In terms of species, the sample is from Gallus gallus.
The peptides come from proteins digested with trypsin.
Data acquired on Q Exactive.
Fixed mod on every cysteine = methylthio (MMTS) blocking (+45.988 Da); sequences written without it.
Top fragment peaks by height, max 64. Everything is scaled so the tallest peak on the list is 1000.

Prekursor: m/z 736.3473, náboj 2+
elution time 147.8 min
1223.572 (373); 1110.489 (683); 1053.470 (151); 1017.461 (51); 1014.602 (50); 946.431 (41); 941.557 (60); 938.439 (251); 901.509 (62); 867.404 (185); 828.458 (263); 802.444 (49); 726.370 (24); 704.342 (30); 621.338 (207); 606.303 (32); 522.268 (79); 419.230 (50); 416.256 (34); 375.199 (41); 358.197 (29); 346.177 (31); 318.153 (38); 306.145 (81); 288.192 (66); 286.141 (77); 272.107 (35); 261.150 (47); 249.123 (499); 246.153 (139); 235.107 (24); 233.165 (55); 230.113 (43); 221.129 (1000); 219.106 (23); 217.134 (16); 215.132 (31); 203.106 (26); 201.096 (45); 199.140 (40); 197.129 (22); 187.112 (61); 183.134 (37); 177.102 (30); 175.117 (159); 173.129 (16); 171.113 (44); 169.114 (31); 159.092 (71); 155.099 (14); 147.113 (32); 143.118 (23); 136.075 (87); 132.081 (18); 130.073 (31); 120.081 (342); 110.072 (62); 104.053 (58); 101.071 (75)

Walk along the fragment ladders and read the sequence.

The precursor sits at m/z 736.3473 with charge 2+, so the neutral mass is 1470.680 Da.

In the y series, reading runs from the C-terminus and begins at water plus a proton (19.018):
y1 175.117: +156.099 = R
y2 246.153: +71.036 = A
y3 375.199: +129.046 = E
y4 522.268: +147.069 = F
y5 621.338: +99.070 = V
y7 867.404: +246.066 = maybe C(+45.99) + P, or D + M; order not shown
y8 938.439: +71.035 = A
y9 1053.470: +115.031 = D
y10 1110.489: +57.019 = G
y11 1223.572: +113.083 = L/I
Difference between MH+ and the last y ion: 248.12 = maybe F + T; order not shown

From the N-terminus, the b series, with one proton (1.007) as its origin:
b2 249.123: +248.116 = maybe F + T; order not shown
b4 419.230: +170.107 = maybe A + V, or G + L/I; order not shown

Sequence with mass gaps: [248.116 Da]LGDA[246.066 Da]VFEAR. I and L are not distinguished.

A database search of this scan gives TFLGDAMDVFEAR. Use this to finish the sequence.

248.116: TF, 248.116 by calculation
246.066: MD, 246.067 by calculation
The whole peptide comes to 1470.681 Da, against 1470.680 measured.

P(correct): 0.99
Matched peaks: y1 175.117; y2 246.153; y3 375.199; y4 522.268; y5 621.338; y7 867.404; y8 938.439; y9 1053.470; y10 1110.489; y11 1223.572; b2 249.123; b4 419.230; a2 221.129; int LG-28 143.118; int LG 171.113; int LGD 286.141; Imm-M 104.053; Imm-F 120.081